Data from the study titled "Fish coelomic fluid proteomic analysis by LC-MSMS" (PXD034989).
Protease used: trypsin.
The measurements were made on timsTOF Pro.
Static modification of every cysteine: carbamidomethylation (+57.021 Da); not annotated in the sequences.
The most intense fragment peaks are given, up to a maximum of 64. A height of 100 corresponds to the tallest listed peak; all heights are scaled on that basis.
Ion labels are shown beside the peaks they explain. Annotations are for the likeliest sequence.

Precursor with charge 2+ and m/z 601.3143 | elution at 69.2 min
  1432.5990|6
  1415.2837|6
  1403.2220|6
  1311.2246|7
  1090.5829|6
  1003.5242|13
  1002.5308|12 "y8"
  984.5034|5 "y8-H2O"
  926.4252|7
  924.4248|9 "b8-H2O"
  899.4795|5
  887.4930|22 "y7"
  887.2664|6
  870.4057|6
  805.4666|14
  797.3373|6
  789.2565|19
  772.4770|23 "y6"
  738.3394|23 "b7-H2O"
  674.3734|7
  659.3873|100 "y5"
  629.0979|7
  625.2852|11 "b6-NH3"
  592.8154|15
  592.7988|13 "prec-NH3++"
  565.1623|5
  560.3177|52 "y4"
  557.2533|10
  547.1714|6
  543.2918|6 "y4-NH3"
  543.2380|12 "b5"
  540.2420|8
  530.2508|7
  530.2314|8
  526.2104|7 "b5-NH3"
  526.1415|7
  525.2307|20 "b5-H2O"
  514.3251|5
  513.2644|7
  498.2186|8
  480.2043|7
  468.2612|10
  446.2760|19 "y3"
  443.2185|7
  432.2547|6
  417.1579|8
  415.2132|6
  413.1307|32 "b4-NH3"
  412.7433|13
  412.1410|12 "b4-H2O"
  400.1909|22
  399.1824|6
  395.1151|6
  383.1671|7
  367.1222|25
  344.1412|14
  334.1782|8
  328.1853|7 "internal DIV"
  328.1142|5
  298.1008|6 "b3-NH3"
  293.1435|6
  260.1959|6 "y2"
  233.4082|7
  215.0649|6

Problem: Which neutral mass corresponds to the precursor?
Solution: By the relation M = (m/z − 1.00728) × 2, M is 1200.614 Da.

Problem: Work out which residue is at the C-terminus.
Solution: It is lysine (K).

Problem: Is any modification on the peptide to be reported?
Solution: No modification to report.

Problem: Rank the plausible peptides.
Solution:
  QADDIVNWLK: almost certain, 99%

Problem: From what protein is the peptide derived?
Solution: Protein disulfide-isomerase (LOC113098347, A0A6P6PCX7, Carassius auratus), residues 119 to 128 (shared; other genes: 20).